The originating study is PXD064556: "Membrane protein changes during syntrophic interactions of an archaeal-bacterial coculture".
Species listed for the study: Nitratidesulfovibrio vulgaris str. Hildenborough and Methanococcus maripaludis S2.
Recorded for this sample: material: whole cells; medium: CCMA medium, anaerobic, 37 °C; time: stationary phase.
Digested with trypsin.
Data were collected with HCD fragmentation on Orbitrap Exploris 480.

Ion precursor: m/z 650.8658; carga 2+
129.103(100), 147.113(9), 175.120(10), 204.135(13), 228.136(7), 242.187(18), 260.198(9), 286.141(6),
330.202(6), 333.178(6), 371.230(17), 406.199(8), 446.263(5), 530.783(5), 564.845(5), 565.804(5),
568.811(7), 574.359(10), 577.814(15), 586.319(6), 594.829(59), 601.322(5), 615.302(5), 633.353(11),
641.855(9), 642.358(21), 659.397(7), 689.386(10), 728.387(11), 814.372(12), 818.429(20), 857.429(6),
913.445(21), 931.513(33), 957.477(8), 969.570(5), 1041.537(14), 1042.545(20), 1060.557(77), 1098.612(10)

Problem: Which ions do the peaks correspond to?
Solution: y1 +K 147.11, y2 +L 260.20, y9++ 564.85, b7 814.37, b8 +V 913.45, b9 +K 1041.54, b10++ +L 577.81, y1-H2O 129.10, b10-H2O++ 568.81, precursor-H2O++ 641.86, precursor-NH3++ 642.36

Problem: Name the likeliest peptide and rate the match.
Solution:
- GDRELNEVKLK | 99%
Apparently also in the isolation window: IKEIEDKIEGK (2+), giving y2 204.14, b2 242.19, y3 333.18, b3 371.23, y4 446.26, y5 574.36, y6 689.39, b6 728.39, y7 818.43, y8 931.51, b8 969.57, y9 1060.56, b9 1098.61